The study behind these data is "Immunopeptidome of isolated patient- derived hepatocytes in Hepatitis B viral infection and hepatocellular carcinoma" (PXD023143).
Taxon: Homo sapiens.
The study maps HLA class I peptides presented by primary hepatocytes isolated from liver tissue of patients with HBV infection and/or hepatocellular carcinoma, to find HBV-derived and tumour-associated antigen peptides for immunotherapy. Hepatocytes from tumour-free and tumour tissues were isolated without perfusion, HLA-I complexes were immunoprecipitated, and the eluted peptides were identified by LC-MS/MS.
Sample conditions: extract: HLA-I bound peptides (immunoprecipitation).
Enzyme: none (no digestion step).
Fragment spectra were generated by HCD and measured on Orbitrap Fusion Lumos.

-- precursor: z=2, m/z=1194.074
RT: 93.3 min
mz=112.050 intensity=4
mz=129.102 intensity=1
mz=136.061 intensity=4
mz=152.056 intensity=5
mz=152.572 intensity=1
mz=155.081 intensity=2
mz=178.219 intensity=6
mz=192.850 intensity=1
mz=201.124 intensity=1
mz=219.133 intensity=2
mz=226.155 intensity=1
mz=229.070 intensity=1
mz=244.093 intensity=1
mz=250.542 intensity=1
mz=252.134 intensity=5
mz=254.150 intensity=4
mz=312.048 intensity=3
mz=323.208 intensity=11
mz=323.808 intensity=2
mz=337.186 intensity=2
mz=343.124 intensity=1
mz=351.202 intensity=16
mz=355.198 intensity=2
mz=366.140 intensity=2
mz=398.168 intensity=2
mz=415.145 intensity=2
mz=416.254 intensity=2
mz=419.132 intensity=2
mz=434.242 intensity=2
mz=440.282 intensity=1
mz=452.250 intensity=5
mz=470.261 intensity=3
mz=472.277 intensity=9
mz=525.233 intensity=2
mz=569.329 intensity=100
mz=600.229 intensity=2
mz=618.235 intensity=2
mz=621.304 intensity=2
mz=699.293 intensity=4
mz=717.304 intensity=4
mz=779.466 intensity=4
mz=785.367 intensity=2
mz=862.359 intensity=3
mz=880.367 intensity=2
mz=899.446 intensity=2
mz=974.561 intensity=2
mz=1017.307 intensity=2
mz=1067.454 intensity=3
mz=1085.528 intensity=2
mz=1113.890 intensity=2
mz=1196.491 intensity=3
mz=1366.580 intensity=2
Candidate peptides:
* AETSDGGVYWEGIDQPLPPGVTV 0.90
Share of listed intensity explained: 67%; Bonds covered: 7 of 22; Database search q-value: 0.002; Source protein: Phosphoenolpyruvate carboxykinase [GTP], mitochondrial (PCK2, Q16822); Species: Homo sapiens
Assignments: 219.13 = y2, 472.28 = y5, 569.33 = y6, 779.47 = y8, 618.24 = b7, 717.30 = b8, 880.37 = b9, 201.12 = y2-H2O, 600.23 = b7-H2O, 699.29 = b8-H2O, 862.36 = b9-H2O, 155.08 = internal PG, 244.09 = internal DQ, 252.13 = internal PPG, 254.15 = internal PGV, 351.20 = internal PPGV, 355.20 = internal PGVT, 452.25 = internal PPGVT